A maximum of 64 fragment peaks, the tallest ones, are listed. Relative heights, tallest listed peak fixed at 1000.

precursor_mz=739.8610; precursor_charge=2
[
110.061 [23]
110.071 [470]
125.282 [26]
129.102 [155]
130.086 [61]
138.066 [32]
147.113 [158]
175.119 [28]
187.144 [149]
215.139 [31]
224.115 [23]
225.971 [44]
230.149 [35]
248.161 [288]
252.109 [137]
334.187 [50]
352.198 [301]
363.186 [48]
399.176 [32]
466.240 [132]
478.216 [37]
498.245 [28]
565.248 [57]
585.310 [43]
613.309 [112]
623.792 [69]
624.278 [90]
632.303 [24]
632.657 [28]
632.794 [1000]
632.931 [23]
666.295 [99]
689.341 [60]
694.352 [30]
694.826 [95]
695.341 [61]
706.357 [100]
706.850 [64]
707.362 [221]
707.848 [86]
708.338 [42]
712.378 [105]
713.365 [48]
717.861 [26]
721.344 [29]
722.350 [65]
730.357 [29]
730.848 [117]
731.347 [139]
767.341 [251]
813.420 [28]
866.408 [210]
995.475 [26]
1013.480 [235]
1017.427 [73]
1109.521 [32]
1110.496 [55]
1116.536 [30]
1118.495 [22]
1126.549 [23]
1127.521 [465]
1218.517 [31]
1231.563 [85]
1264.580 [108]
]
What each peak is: 147.113 -> y1 +K | 248.161 -> y2 +T | 363.186 -> y3 +D | 478.216 -> y4 +N[+0.9840] | 565.248 -> y5 +S | 666.295 -> y6 +T | 767.341 -> y7 +T | 866.408 -> y8 +V | 1013.480 -> y9 +F | 1127.521 -> y10 +N | 1264.580 -> y11 +H | 632.794 -> y11++ | 689.341 -> y12++ +L | 215.139 -> b2 +TL | 352.198 -> b3 +H | 466.240 -> b4 +N | 613.309 -> b5 +F | 712.378 -> b6 +V | 813.420 -> b7 +T | 1116.536 -> b10 +TSN[+0.9840] | 1231.563 -> b11 +D | 129.102 -> y1-H2O | 130.086 -> y1-NH3 | 230.149 -> y2-H2O | 995.475 -> y9-H2O | 1109.521 -> y10-H2O | 1110.496 -> y10-NH3 | 623.792 -> y11-H2O++ | 624.278 -> y11-NH3++ | 334.187 -> b3-H2O | 187.144 -> a2 | 730.848 -> precursor-H2O++ | 731.347 -> precursor-NH3++ | 224.115 -> HN-CO internal | 252.109 -> HN internal | 399.176 -> HNF internal | 498.245 -> HNFV internal | 110.071 -> imm H
Possible sequences: {"TLHNFVTTSN[+0.9840]DTK": "99%"}
Modifications: deamidation on N10 | Formula: C63H99N17O24 | Calculated monoisotopic mass: 1477.7049 Da | Precursor mass error: +1.7 ppm | Share of listed intensity explained: 81% | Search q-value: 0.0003

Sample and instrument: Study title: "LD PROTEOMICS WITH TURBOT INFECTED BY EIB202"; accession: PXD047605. Species: Scophthalmus maximus. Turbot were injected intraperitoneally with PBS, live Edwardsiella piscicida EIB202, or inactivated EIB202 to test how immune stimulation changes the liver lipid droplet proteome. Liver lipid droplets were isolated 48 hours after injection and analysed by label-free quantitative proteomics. The sample: material: liver lipid droplets; time: 48 hours post-injection; treatment: PBS injection (control). Protein cleavage by trypsin. Tandem mass spectra were obtained on Q Exactive HF by means of HCD fragmentation.